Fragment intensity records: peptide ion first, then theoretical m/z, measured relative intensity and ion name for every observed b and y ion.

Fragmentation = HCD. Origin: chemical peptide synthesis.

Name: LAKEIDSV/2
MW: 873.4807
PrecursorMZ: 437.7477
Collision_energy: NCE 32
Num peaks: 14
118.086 100 y_1
185.128 26 b_2
205.118 96 y_2
313.223 16 b_3
320.145 5 y_3
335.692 6 b_6²⁺
433.229 2 y_4
442.266 70 b_4
555.350 27 b_5
562.272 4 y_5
670.377 30 b_6
690.367 49 y_6
757.409 19 b_7
761.404 50 y_7

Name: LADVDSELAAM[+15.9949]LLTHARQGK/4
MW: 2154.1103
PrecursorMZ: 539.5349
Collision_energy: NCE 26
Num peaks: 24
147.113 9 y_1
185.128 23 b_2
300.155 8 b_3
399.224 9 b_4
414.564 7 y_11³⁺
438.243 14 y_12³⁺
455.764 8 y_8²⁺
475.938 8 y_13³⁺
512.307 12 y_9²⁺
585.824 23 y_10²⁺
601.283 3 b_6
619.328 9 y_17³⁺
621.343 62 y_11²⁺
656.861 100 y_12²⁺
657.670 20 y_18³⁺
681.349 18 y_19³⁺
696.390 3 y_6
713.403 45 y_13²⁺
730.325 30 b_7
777.925 18 y_14²⁺
821.441 18 y_15²⁺
843.409 7 b_8
878.954 51 y_16²⁺
928.488 4 y_17²⁺

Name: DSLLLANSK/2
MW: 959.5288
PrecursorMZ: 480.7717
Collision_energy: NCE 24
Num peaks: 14
147.113 3 y_1
203.066 15 b_2
234.145 5 y_2
316.150 28 b_3
323.200 2 y_6²⁺
348.188 10 y_3
379.742 9 y_7²⁺
419.225 44 y_4
429.234 17 b_4
532.309 100 y_5
542.318 5 b_5
645.393 82 y_6
758.477 23 y_7
845.509 2 y_8

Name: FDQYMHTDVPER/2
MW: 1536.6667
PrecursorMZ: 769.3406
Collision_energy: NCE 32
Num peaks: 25
175.119 36 y_1
263.103 17 b_2
304.162 2 y_2
391.161 54 b_3
401.214 63 y_3
427.212 23 y_7²⁺
492.732 8 y_8²⁺
500.283 99 y_4
554.225 20 b_4
574.264 13 y_9²⁺
615.310 24 y_5
638.293 17 y_10²⁺
685.265 5 b_5
695.806 18 y_11²⁺
716.357 65 y_6
822.324 12 b_6
853.416 100 y_7
923.372 6 b_7
984.457 64 y_8
1038.399 20 b_8
1137.467 11 b_9
1147.520 32 y_9
1275.579 5 y_10
1363.562 3 b_11
1390.606 2 y_11

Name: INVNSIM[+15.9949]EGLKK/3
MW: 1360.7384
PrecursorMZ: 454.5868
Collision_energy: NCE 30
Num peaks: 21
147.113 39 y_1
223.160 1 y_4²⁺
228.134 100 b_2
275.208 28 y_2
327.203 10 b_3
361.199 18 y_6²⁺
388.292 8 y_3
417.741 16 y_7²⁺
441.246 2 b_4
445.313 33 y_4
461.257 48 y_8²⁺
518.279 96 y_9²⁺
528.278 17 b_5
567.813 86 y_10²⁺
574.356 41 y_5
624.834 97 y_11²⁺
641.362 2 b_6
721.391 90 y_6
834.475 26 y_7
921.507 55 y_8
1035.550 74 y_9

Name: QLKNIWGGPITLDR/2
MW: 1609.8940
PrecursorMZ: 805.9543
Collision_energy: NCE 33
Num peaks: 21
175.119 29 y_1
242.150 10 b_2
290.146 4 y_2
370.245 3 b_3
403.230 4 y_3
449.251 8 b_8²⁺
484.288 9 b_4
504.278 8 y_4
507.772 1 y_9²⁺
564.314 2 y_10²⁺
597.372 7 b_5
685.383 15 y_12²⁺
714.414 10 y_6
741.925 1 y_13²⁺
771.436 21 y_7
783.451 2 b_6
828.457 71 y_8
1014.537 100 y_9
1127.621 36 y_10
1241.664 46 y_11
1369.759 16 y_12

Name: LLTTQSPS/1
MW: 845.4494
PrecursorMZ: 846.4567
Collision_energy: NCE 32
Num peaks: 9
203.103 100 y_2
227.175 55 b_2
290.135 44 y_3
328.223 28 b_3
418.193 43 y_4
429.271 7 b_4
519.241 3 y_5
557.329 12 b_5
644.361 28 b_6

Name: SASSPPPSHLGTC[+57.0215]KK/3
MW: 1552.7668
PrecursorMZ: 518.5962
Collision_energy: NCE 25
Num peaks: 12
147.113 3 y_1
159.076 25 b_2
246.108 5 b_3
333.140 2 b_4
514.271 3 y_9²⁺
562.798 20 y_10²⁺
593.308 2 y_5
611.324 100 y_11²⁺
654.840 24 y_12²⁺
698.356 65 y_13²⁺
1027.535 2 y_9
1124.588 3 y_10